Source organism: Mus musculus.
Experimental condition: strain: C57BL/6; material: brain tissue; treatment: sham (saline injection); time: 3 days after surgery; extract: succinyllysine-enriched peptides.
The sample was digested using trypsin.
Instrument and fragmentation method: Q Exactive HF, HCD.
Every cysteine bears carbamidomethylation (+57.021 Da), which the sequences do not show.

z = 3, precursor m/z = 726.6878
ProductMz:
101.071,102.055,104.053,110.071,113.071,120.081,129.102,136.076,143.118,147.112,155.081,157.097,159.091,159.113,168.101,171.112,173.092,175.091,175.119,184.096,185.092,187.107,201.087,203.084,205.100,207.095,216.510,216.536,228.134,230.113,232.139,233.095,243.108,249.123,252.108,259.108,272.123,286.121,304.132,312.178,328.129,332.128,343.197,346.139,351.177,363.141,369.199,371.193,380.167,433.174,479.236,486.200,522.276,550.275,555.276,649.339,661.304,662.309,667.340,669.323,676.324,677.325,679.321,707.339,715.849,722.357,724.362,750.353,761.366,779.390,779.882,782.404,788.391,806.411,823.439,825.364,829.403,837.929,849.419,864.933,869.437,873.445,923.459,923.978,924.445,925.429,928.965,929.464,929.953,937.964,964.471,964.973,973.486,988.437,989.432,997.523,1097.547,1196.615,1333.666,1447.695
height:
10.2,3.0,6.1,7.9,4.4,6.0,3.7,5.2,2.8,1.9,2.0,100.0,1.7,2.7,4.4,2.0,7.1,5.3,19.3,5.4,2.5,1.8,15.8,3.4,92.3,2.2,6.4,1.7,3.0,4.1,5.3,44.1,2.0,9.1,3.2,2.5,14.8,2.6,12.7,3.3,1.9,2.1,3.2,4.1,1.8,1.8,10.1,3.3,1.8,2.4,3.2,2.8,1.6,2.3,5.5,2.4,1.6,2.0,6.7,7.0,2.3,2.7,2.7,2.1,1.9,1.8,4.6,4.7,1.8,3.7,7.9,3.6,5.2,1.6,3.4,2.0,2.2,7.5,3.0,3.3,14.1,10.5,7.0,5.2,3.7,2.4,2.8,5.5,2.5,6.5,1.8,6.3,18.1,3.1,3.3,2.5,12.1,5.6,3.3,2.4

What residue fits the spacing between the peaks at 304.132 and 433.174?
The interval measures 129.042 and matches glutamate (E), residue mass 129.043.

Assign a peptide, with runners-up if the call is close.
{"TMAEAVQNHVK(+100.02)SLNWGHR": 0.99}

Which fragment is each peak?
{"y1+": 175.119, "y2+": 312.178, "y3+": 369.199, "y4+": 555.276, "y5+": 669.323, "y6+": 782.404, "y7+": 869.437, "y8+": 1097.547, "y9+": 1196.615, "y10+": 1333.666, "y10++": 667.340, "y11++": 724.362, "y12++": 788.391, "y13++": 837.929, "y14++": 873.445, "y15++": 937.964, "y16++": 973.486, "b2+": 233.095, "b3+": 304.132, "b4+": 433.174, "y11-NH3++": 715.849, "y12-H2O++": 779.390, "y12-NH3++": 779.882, "y14-NH3++": 864.933, "y15-H2O++": 928.965, "y16-H2O++": 964.471, "y16-NH3++": 964.973, "b3-H2O+": 286.121, "b5-H2O+": 486.200, "b16-NH3++": 925.429, "a2+": 205.100, "internal AV-CO": 143.118, "internal AV": 171.112, "internal AE-CO": 173.092, "internal MA-CO": 175.091, "internal AE": 201.087, "internal MA": 203.084, "internal VQ": 228.134, "internal QN": 243.108, "internal NH": 252.108, "internal AEA": 272.123, "internal MAE": 332.128, "internal NHV": 351.177, "internal AEAV": 371.193, "internal QNH": 380.167, "internal VQNH": 479.236, "imm Q": 101.071, "imm E": 102.055, "imm M": 104.053, "imm H": 110.071, "imm W": 159.091, "y15-H2O++ isotope": 929.464}

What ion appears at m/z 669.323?
You are looking at y5+ at m/z 669.323, which corresponds to the last 5 residues (NWGHR), charge 1+.

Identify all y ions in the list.
y1, y2, y3, y4, y5, y6, y7, y8, y9, y10, y11, y12, y13, y14, y15 and y16.

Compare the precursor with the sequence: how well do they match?
Calc. m/z 726.6885, error -0.9 ppm.